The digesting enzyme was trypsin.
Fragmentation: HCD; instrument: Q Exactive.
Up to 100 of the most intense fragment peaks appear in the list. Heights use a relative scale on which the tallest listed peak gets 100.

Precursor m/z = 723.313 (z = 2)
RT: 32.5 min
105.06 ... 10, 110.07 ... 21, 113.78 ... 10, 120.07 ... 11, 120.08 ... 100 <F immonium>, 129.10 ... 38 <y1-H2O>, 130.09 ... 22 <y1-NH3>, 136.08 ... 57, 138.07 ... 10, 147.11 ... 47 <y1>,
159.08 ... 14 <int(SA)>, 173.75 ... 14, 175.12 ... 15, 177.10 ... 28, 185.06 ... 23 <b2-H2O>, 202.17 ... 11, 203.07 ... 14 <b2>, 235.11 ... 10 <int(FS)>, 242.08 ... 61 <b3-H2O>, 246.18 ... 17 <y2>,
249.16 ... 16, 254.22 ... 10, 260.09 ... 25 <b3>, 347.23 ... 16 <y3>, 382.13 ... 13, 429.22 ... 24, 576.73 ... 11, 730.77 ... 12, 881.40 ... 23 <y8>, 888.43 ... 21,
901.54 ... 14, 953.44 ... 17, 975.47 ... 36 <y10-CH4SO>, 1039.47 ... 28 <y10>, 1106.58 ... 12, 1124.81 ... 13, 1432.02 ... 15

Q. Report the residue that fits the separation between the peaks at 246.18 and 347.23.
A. The gap comes to 101.05. The residue that fits is threonine (T), residue mass 101.05.

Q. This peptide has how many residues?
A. A total of 14 residues.

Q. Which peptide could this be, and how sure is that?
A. DSGFSADM(ox)NSATVK [99%]

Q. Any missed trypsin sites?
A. None.

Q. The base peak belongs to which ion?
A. Assignment for m/z 120.08: F immonium, i.e. the immonium ion of phenylalanine.